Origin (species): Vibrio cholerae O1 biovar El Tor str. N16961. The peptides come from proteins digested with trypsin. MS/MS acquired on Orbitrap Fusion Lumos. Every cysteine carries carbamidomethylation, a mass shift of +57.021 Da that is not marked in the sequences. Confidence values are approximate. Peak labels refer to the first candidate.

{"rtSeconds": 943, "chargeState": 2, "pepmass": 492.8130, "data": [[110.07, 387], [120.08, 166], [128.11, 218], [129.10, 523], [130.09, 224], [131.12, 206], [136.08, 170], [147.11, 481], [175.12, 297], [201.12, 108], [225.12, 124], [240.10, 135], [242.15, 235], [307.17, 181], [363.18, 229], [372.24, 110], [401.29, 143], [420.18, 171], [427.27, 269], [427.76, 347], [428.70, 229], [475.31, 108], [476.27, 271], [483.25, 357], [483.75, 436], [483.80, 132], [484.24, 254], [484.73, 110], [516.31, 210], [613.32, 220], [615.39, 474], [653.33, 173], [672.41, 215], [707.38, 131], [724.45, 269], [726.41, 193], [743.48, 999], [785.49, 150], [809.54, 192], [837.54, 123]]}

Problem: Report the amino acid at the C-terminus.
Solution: Arginine (R)

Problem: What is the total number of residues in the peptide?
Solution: Number of residues: 8.

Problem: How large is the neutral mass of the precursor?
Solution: 983.611 Da, calculated as (m/z − 1.00728) × 2.

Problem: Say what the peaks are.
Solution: 175.12 = y1 +R; 401.29 = y3 +IL; 516.31 = y4 +D; 615.39 = y5 +V; 743.48 = y6 +K; 372.24 = y6^2+; 242.15 = b2 +IQ; 427.27 = y7-H2O^2+; 427.76 = y7-NH3^2+; 225.12 = b2-NH3

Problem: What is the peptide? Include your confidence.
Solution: IQKVDILR
P(correct): 0.99
Lower-ranked matches: nothing close

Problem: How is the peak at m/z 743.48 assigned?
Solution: The ion observed at m/z 743.48 is y6. It represents the last 6 residues (KVDILR), charge 1+.

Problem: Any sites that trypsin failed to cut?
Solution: Missed sites: 1, after K3.